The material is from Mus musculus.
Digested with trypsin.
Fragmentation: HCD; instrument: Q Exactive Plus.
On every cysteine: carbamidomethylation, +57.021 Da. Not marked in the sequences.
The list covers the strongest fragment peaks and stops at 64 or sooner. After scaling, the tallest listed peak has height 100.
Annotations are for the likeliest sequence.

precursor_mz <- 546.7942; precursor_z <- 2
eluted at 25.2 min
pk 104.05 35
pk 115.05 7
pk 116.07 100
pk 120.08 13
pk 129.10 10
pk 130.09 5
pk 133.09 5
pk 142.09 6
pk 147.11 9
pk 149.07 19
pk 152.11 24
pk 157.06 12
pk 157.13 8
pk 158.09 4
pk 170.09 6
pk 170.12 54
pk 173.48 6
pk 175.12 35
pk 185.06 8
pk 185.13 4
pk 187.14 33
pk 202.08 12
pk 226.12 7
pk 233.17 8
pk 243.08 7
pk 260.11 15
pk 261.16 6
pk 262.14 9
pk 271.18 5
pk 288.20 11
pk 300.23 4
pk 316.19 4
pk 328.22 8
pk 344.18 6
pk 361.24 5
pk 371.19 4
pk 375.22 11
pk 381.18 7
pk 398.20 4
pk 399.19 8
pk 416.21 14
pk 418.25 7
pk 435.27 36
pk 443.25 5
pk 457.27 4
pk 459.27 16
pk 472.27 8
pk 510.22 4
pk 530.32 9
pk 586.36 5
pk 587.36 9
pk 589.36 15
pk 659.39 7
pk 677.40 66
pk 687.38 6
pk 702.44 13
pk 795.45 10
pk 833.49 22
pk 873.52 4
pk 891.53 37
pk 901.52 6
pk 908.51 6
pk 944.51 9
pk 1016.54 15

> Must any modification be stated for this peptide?
Yes (hydroxyisobutyrylation on K5).

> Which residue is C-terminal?
It is lysine (K).

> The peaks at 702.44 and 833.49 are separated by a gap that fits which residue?
It works out to 131.05, which fits methionine (M) (residue mass 131.04).

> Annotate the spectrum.
ion	m/z
y1 +K	147.11
y2 +D	262.14
y3 +L	375.22
y4 +K[+86.0368]	589.36
y5 +L	702.44
y6 +M	833.49
b2 +MQ	260.11
y1-H2O	129.10
y1-NH3	130.09
y7-NH3	944.51
y7-H2O²⁺	472.27
b2-NH3	243.08
Imm-M	104.05

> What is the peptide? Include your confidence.
MQMLK[+86.0368]LDK [90%]

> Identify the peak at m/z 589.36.
Ion: y4. m/z: 589.36. Corresponds to the last 4 residues (KLDK), charge 1+.

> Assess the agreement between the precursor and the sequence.
We calculate m/z 546.7932, so the error is +1.8 ppm.

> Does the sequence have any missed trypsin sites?
It has none.

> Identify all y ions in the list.
y1, y2, y3, y4, y5 and y6.